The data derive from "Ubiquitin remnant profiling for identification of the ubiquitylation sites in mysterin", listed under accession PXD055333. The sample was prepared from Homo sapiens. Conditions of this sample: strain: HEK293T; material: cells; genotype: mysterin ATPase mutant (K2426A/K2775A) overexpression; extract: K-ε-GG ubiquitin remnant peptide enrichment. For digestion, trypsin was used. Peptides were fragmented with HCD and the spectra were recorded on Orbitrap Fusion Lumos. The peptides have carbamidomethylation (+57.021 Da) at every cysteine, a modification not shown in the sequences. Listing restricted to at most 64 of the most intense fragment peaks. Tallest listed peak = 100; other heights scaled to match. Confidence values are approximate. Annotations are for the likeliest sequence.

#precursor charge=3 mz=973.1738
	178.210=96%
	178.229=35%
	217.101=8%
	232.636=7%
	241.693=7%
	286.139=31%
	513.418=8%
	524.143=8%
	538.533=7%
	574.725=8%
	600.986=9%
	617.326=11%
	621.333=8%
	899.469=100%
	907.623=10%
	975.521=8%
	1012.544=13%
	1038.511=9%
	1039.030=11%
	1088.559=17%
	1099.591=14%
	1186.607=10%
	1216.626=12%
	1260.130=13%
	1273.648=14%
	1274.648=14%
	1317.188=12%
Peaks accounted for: {"b(3)": 286.139, "y(8)": 899.469, "y(9)": 1012.544, "y(18)++": 1038.511, "y(10)": 1099.591, "y(11)": 1186.607, "y(22)++": 1216.626, "y(23)++": 1260.130, "y(12)": 1273.648, "y(12) iso1": 1274.648}
Assignment: GLDLSSGLVVTSLCK(+114.04)SSSLPASQNNLR
Assignment confidence: 0.90
PTMs: a diglycine remnant of ubiquitin on K15
Theoretical neutral mass: 2916.4975 Da
Matched intensity: 46%
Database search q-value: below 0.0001
Order not fixed by the main ion series: G1-D3, S6-V9, V10-K15, P20-R27